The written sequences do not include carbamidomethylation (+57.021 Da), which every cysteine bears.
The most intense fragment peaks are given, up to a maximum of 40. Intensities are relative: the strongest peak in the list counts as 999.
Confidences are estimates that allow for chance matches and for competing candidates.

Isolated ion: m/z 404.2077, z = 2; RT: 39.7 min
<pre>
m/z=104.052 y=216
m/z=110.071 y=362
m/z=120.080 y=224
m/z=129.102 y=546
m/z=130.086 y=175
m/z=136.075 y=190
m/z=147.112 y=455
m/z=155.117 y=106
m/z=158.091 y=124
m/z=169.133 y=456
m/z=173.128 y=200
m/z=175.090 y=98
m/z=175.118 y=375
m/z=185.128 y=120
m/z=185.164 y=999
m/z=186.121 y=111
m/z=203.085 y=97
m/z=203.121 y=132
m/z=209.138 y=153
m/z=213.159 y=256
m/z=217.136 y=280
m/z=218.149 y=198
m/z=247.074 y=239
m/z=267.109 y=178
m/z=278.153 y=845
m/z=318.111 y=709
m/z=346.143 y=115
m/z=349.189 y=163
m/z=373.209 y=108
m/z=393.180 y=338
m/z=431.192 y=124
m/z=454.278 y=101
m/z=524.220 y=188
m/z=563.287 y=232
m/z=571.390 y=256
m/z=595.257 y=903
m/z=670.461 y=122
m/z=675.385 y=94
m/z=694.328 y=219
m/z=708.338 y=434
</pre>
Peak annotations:
* 147.112 = y1 +K
* 278.153 = y2 +M
* 393.180 = y3 +D
* 524.220 = y4 +M
* 595.257 = y5 +A
* 708.338 = y6 +L
* 213.159 = b2 +VL
* 129.102 = y1-H2O
* 130.086 = y1-NH3
* 185.164 = a2
* 175.090 = internal AM-CO
* 185.128 = internal LA
* 203.085 = internal AM
* 247.074 = internal MD
* 318.111 = internal AMD
* 431.192 = internal LAMD
* 104.052 = imm. M
ID: VLAMDMK
Probability: 99%
Other possibilities: nothing close
Modifications: none; Molecular formula: C34H62N8O10S2; Calculated mass: 806.4030 Da; Mass error: -2.7 ppm; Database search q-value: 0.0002; Organism: Homo sapiens; Measured neutral mass: 806.401 Da; Order taken from the database: none

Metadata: The biological source of the sample is Homo sapiens. Sample details: material: retinal pigment epithelium, organelle-enriched fraction; clinical group: early AMD (Minnesota Grading System stage 2). Digestion enzyme: trypsin. Mass spectrometer used: Orbitrap Fusion Lumos.